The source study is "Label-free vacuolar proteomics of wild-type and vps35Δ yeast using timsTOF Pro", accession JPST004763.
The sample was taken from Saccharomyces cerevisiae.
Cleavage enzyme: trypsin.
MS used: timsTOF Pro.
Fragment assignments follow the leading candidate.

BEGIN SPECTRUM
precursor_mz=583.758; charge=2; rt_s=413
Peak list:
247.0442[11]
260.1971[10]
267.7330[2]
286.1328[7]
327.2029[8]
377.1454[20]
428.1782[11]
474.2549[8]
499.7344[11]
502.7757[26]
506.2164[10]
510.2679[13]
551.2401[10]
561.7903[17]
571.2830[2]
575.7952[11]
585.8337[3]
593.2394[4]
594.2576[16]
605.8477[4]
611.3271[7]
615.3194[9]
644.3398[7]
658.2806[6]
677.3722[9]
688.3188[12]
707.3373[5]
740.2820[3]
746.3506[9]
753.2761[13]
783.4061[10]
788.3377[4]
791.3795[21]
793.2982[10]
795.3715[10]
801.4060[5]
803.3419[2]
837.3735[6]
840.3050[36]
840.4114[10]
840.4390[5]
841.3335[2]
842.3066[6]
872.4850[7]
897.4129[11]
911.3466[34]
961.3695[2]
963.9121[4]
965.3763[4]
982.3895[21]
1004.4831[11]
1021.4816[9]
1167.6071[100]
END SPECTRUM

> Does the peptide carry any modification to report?
Yes, modified as follows: carbamidomethylation on C6.

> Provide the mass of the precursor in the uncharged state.
Multiplying (m/z − 1.00728) by 2 gives a neutral mass of 1165.501 Da.

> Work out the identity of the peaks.
506.2164: y4
593.2394: y5
753.2761: y6
377.1454: y6++
840.3050: y7
911.3466: y8
982.3895: y9
327.2029: b4
965.3763: y9-NH3

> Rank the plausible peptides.
ALAASC(cam)SSDER
Confidence in the match: very strong
Alternative assignments: -